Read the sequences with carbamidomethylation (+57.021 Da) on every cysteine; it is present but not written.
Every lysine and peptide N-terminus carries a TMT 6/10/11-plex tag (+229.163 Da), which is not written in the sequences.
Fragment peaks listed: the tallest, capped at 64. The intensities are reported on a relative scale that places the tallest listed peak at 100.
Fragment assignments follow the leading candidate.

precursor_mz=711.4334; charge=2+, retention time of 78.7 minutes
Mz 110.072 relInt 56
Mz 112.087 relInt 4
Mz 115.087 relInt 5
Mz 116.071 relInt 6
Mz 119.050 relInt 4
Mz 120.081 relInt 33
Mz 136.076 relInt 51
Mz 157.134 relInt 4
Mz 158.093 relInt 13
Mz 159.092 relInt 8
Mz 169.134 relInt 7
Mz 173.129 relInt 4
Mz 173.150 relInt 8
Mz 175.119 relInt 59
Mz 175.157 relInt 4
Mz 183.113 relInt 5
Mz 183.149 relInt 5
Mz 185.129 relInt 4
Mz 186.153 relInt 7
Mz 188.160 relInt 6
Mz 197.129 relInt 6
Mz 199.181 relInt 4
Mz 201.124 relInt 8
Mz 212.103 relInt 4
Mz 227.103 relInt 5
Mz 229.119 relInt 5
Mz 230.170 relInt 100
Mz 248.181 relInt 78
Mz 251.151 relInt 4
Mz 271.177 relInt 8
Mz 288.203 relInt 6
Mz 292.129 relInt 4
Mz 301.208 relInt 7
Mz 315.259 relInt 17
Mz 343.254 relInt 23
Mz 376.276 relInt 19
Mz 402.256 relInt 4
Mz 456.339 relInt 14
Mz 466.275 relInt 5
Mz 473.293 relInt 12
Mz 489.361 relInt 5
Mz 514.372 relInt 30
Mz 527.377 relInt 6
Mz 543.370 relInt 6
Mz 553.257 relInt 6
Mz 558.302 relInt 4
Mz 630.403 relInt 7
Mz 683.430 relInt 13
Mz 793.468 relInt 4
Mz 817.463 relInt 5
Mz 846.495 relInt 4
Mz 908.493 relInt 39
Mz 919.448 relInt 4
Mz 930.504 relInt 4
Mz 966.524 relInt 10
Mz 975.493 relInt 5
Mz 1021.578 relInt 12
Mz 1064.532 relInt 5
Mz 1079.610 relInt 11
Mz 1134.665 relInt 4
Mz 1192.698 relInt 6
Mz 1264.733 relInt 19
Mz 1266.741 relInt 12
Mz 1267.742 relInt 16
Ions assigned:
175.119	y1
288.203	y2
514.372	y4
966.524	y8
1079.610	y9
343.254	b1
456.339	b2
543.370	b3
630.403	b4
793.468	b5
908.493	b6
1021.578	b7
1134.665	b8
158.093	y1-NH3
271.177	y2-NH3
315.259	a1
112.087	immonium R-NH3
136.076	immonium Y
230.170	cleaved tag
Peptide candidates:
1) LISSYDLILR (very strong)
Formula: C63[13C]4H113N14[15N]O18
Monoisotopic mass: 1420.8493 Da
Error: +2.1 ppm
Share of listed intensity explained: 49%
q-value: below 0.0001
Protein match: 2-succinyl-5-enolpyruvyl-6-hydroxy-3-cyclohexene-1-carboxylate synthase (menD, Q31NA4)
Neutral mass: 1420.852 Da
Residues the ladder does not order: none

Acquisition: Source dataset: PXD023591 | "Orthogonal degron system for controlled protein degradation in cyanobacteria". The sample analysed here came from Synechococcus elongatus PCC 7942 = FACHB-805. The study installs and optimizes an orthogonal degron system for inducible, controlled protein degradation in the cyanobacterium Synechococcus elongatus PCC 7942. Proteome-wide effects were assessed by TMT-labelled quantitative proteomics comparing uninduced cultures with cultures induced for 2 h and 4 h, three replicates each, all multiplexed in one run. Sample conditions: strain: PCC 7942; method: TMT labelling, nanoLC-MS/MS Q Exactive HF-X, HCD DDA; mixed conditions: uninduced, 2 h induced, 4 h induced degron system (3 replicates each). Protein cleavage by trypsin.